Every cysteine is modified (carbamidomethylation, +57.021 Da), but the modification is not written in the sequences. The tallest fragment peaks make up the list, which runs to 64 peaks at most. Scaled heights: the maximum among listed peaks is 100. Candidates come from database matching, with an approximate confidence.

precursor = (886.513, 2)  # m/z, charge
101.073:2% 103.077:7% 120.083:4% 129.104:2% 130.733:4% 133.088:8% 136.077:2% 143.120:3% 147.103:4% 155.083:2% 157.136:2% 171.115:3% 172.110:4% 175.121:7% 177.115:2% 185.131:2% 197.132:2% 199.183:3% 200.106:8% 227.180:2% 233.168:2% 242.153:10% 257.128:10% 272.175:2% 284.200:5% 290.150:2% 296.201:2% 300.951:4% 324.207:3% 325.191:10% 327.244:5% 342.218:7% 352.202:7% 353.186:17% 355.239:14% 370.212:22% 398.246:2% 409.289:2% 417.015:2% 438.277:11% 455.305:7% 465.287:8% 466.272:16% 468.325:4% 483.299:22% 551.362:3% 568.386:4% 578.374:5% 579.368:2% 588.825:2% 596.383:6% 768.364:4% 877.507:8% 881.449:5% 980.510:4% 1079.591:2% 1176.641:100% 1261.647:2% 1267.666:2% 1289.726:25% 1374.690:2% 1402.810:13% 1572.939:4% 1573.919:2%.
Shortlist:
* QAGLIIPVVISVYEDR	0.99
Modifications: none
Chemical formula: C81H134N20O24
Theoretical neutral mass: 1770.9880 Da
Bond coverage: 11 of 15
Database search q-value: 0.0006
Measured neutral mass: 1771.011 Da
Order taken from the database: Q1-A2, S11-E14
Assignments:
101.073:2%[a1] 103.077:7%[?] 120.083:4%[?] 129.104:2%[?] 130.733:4%[?] 133.088:8%[?] 136.077:2%[immonium Y] 143.120:3%[int GL-CO] 147.103:4%[?] 155.083:2%[?] 157.136:2%[?] 171.115:3%[int GL] 172.110:4%[a2] 175.121:7%[y1] 177.115:2%[?] 185.131:2%[?] 197.132:2%[int PV] 199.183:3%[int LI-CO] 200.106:8%[b2] 227.180:2%[int LI] 233.168:2%[?] 242.153:10%[int AGL] 257.128:10%[b3] 272.175:2%[?] 284.200:5%[int GLI] 290.150:2%[y2] 296.201:2%[int PVV] 300.951:4%[?] 324.207:3%[?] 325.191:10%[?] 327.244:5%[?] 342.218:7%[a4] 352.202:7%[b4-H2O] 353.186:17%[b4-NH3] 355.239:14%[int AGLI] 370.212:22%[b4] 398.246:2%[?] 409.289:2%[int IPVV] 417.015:2%[?] 438.277:11%[?] 455.305:7%[a5] 465.287:8%[b5-H2O] 466.272:16%[b5-NH3] 468.325:4%[?] 483.299:22%[b5] 551.362:3%[?] 568.386:4%[a6] 578.374:5%[b6-H2O] 579.368:2%[?] 588.825:2%[y10^2+] 596.383:6%[b6] 768.364:4%[y6] 877.507:8%[prec-H2O^2+] 881.449:5%[y7] 980.510:4%[y8] 1079.591:2%[y9] 1176.641:100%[y10] 1261.647:2%[?] 1267.666:2%[?] 1289.726:25%[y11] 1374.690:2%[?] 1402.810:13%[y12] 1572.939:4%[?] 1573.919:2%[?].

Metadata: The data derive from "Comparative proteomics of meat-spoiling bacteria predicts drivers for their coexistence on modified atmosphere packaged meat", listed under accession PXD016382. Conditions of this sample: material: bacterial cells; medium: meat simulation medium; time: exponential growth phase. Digestion enzyme: trypsin. Instrument = Q Exactive HF-X; fragmentation = HCD.